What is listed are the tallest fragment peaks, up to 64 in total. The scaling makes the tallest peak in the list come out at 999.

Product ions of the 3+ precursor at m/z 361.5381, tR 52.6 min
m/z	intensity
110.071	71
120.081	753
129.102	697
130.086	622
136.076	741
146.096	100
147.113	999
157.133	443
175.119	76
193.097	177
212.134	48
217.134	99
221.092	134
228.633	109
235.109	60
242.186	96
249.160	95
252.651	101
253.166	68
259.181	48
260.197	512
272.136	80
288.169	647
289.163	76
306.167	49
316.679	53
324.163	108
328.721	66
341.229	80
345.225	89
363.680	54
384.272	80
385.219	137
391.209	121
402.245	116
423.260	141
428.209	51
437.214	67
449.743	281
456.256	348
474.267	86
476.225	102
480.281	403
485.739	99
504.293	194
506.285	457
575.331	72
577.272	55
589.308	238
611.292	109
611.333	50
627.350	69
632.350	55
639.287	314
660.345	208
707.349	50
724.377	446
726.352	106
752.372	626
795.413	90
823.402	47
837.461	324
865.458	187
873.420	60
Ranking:
#1 ALRDFGYLK (0.99)
PTMs: none
Formula: C51H79N13O13
Calculated mass: 1081.5920 Da
Precursor mass error: +0.4 ppm
Explained intensity: 60%
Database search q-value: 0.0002
Precursor neutral mass: 1081.592 Da
Order not fixed by the main ion series: none
Annotated peaks:
110.071	71	?
120.081	753	imm. F
129.102	697	y1-H2O
130.086	622	y1-NH3
136.076	741	imm. Y
146.096	100	?
147.113	999	y1
157.133	443	a2
175.119	76	?
193.097	177	internal-GY-CO
212.134	48	y3++
217.134	99	?
221.092	134	internal-GY
228.633	109	b4++
235.109	60	?
242.186	96	y2-H2O
249.160	95	?
252.651	101	?
253.166	68	?
259.181	48	?
260.197	512	y2
272.136	80	internal-RD
288.169	647	?
289.163	76	?
306.167	49	?
316.679	53	?
324.163	108	?
328.721	66	?
341.229	80	b3
345.225	89	?
363.680	54	?
384.272	80	?
385.219	137	internal-LRD
391.209	121	?
402.245	116	?
423.260	141	y3
428.209	51	?
437.214	67	?
449.743	281	y7++
456.256	348	b4
474.267	86	?
476.225	102	internal-RDFG
480.281	403	y4
485.739	99	?
504.293	194	?
506.285	457	y8++
575.331	72	?
577.272	55	?
589.308	238	?
611.292	109	?
611.333	50	?
627.350	69	y5
632.350	55	a6
639.287	314	?
660.345	208	b6
707.349	50	?
724.377	446	?
726.352	106	?
752.372	626	?
795.413	90	a7
823.402	47	b7
837.461	324	?
865.458	187	?
873.420	60	?
Apparently also in the isolation window: LPFDHELGR/3 at m/z 361.86, with 175.119: y1, 345.225: y3, 474.267: y4, 726.352: y6, 873.420: y7

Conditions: Digestion of the proteins employed trypsin. Recorded with HCD fragmentation (instrument: Orbitrap Exploris 480).